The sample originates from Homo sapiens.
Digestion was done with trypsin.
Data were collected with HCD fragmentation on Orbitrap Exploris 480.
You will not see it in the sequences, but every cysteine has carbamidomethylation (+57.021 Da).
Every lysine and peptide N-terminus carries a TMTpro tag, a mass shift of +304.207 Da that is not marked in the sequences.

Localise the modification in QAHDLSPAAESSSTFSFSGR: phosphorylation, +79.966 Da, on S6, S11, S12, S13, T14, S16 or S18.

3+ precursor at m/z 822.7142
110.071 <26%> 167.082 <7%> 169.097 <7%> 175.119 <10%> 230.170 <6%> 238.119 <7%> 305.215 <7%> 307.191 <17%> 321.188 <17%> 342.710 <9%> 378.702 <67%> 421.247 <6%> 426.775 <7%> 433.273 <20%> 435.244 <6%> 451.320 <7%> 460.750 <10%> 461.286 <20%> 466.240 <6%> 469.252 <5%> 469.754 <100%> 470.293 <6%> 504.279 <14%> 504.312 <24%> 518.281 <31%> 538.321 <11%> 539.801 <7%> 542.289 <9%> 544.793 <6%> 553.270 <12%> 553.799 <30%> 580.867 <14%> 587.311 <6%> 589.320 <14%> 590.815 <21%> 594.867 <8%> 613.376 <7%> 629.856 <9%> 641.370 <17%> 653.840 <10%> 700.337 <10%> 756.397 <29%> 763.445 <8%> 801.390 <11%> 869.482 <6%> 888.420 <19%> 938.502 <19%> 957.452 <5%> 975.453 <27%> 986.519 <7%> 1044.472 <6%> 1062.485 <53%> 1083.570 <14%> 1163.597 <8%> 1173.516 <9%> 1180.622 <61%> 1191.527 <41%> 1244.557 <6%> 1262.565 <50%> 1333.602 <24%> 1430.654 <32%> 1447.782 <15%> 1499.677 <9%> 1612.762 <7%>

S6 is the modified position, so the peptide reads QAHDLS(+79.97)PAAESSSTFSFSGR. y10 at 1062.485, y11 at 1191.527 and y12 at 1262.565 can be explained by S6 but not by S11. ion(s): y10 at 1062.485, y11 at 1191.527 and y12 at 1262.565 | fits: S6 | does not fit: S12. Compatible with y10 at 1062.485, y11 at 1191.527 and y12 at 1262.565: S6. Not compatible: S13.

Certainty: almost certain
Fragment assignments: b6-H3PO4^2+ 469.75 | b4^2+ 378.70 | y10 1062.49 | y12 1262.57 | y11 1191.53 | y14 1430.65 | b7-H3PO4^2+ 518.28 | b8-H3PO4^2+ 553.80 | b4 756.40 | y9 975.45 | immonium H 110.07 | y13 1333.60 | b2 504.31 | b1 433.27 | b6-H3PO4 938.50 | y8 888.42 | b3^2+ 321.19 | b3 641.37 | b9-H3PO4^2+ 589.32 | y5 553.27 | y7 801.39 | b10-H3PO4^2+ 653.84 | y6 700.34 | y1 175.12 | y15-H3PO4 1499.68 | y11-H2O 1173.52 | a3 613.38 | cleaved tag 305.22 | y16-H3PO4 1612.76 | int(PA) 169.10 | y10-H2O 1044.47 | b5^2+ 435.24 | y4 466.24 | y12-H2O 1244.56 | b5 869.48